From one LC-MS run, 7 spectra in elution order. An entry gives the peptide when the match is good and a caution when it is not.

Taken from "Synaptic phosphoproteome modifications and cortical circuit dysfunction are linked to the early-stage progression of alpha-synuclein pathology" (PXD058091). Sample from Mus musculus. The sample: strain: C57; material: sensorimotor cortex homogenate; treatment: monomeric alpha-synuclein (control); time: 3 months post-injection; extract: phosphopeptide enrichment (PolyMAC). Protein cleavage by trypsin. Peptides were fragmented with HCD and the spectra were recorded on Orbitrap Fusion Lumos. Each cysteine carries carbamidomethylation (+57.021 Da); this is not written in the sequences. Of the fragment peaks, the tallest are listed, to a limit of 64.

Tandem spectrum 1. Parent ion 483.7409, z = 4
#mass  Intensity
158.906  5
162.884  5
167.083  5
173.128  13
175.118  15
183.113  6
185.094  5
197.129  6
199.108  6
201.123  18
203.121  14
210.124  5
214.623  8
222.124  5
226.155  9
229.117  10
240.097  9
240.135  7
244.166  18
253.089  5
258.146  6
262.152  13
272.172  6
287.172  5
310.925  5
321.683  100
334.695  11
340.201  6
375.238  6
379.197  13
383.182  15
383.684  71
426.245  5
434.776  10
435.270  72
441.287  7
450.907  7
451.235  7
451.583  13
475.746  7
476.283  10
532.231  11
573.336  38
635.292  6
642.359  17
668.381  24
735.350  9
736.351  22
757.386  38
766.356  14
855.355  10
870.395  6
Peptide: no reliable match

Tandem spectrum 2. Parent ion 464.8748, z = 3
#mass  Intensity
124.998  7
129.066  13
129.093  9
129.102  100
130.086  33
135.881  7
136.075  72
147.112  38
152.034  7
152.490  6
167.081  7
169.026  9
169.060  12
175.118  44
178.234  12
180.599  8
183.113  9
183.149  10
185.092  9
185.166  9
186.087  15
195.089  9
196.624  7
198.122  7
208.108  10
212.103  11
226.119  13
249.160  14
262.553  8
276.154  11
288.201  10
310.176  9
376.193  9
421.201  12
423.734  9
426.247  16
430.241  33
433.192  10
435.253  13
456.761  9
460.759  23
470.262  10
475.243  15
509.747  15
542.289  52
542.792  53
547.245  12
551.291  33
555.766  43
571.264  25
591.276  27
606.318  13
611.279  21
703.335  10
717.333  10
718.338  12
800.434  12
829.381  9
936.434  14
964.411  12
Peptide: unassigned

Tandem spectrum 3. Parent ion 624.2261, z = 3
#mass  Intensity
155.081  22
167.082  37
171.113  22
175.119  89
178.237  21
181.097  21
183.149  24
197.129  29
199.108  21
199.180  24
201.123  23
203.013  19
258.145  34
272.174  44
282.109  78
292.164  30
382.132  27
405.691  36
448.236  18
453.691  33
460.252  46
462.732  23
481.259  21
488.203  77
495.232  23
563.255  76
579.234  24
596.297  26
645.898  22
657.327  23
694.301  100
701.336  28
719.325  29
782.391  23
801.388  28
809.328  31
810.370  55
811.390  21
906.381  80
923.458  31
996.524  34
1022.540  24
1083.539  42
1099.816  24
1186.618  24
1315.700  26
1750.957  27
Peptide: none found

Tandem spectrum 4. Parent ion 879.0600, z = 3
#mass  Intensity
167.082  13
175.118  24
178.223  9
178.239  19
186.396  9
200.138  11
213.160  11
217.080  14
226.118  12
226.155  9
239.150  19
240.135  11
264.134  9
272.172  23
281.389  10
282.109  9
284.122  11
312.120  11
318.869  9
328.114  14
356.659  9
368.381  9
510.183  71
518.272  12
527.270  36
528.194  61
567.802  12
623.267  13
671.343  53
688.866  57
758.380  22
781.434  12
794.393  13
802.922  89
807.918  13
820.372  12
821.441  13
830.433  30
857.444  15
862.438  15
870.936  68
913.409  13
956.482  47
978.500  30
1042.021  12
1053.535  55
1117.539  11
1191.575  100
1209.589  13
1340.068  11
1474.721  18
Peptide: (-17.03)-QAEDTISNASSQLSS(+79.97)PPTSPQSSPR
P(correct): 0.65
Other candidates: (-17.03)-QAEDTISNASSQLS(+79.97)SPPTSPQSSPR - 0.15
Ion assignments, taking the likeliest candidate:
175.118: y1
272.172: y2
284.122: a3
312.120: b3
510.183: b5-H2O
527.270: y10++
528.194: b5
623.267: b6-H2O
671.343: y6
758.380: y7
956.482: y9
1053.535: y10
1209.589: y12-H3PO4

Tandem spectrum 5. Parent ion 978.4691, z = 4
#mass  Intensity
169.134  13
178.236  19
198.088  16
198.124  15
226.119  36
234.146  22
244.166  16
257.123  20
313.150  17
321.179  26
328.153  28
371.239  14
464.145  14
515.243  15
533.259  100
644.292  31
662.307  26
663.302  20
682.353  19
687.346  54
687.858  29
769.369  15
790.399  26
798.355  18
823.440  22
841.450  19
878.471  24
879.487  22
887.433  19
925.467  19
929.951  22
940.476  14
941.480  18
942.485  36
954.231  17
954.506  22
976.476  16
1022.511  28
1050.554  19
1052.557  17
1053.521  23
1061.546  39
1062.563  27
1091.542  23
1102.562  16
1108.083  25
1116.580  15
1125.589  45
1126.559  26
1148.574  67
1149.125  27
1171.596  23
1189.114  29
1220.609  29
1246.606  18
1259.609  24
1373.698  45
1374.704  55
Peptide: M(+15.99)NQLLSRT(+79.97)PALS(+79.97)PQRPLTTQQPQSGTLKEPDSSK
P(correct): 0.40
Other candidates: M(+15.99)NQLLS(+79.97)RTPALS(+79.97)PQRPLTTQQPQSGTLKEPDSSK - 0.30
Ion assignments, taking the likeliest candidate:
198.088: b2-CH4SO
234.146: y2
313.150: int PQS
321.179: y3
515.243: y5-H2O
533.259: y5
644.292: y6-H2O
662.307: y6
687.346: y13++
790.399: y7
925.467: y25+++
942.485: b8-H3PO4
1061.546: y10
1148.574: y11
1220.609: b21-H3PO4++
1259.609: y12-NH3
1373.698: y13
1374.704: y13 isotope

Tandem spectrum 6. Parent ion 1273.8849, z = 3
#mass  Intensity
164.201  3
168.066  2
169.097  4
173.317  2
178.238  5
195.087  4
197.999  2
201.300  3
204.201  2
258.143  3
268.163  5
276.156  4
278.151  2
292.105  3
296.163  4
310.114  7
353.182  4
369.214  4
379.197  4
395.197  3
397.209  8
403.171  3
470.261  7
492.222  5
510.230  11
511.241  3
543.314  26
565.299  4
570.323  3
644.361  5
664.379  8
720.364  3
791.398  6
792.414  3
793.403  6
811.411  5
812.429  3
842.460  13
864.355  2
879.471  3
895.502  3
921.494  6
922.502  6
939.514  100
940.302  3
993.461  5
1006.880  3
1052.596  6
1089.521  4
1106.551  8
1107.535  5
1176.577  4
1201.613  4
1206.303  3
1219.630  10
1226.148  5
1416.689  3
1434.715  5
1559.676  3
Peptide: GHDLSPLASDILTNTS(+79.97)GS(+79.97)M(+15.99)DEGDDYLPPTTPAVEK
P(correct): 0.30
Other candidates: GHDLSPLASDILTNT(+79.97)S(+79.97)GSM(+15.99)DEGDDYLPPTTPAVEK - 0.10; GHDLSPLASDILTNT(+79.97)SGS(+79.97)M(+15.99)DEGDDYLPPTTPAVEK - 0.10; GHDLSPLASDILTNTS(+79.97)GSM(+15.99)DEGDDY(+79.97)LPPTTPAVEK - 0.10
Ion assignments, taking the likeliest candidate:
169.097: int PA
195.087: b2
258.143: y2-H2O
268.163: int PAV
276.156: y2
292.105: b3-H2O
310.114: b3
369.214: int SPLA
397.209: int PPTT
470.261: y9++
492.222: b5-H2O
510.230: b5
543.314: y5
565.299: int PPTTPA
644.361: y6
720.364: b7
791.398: b8
842.460: y8
921.494: y9-H2O
922.502: y9-H2O isotope
939.514: y9
993.461: b10
1052.596: y10
1106.551: b11
1201.613: b12-H2O
1219.630: b12
1434.715: b14

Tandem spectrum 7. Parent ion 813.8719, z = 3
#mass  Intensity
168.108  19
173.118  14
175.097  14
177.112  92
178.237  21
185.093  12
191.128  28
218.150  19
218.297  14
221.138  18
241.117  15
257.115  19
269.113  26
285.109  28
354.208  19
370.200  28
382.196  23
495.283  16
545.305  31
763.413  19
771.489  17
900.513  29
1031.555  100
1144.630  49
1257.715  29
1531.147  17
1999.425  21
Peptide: unidentified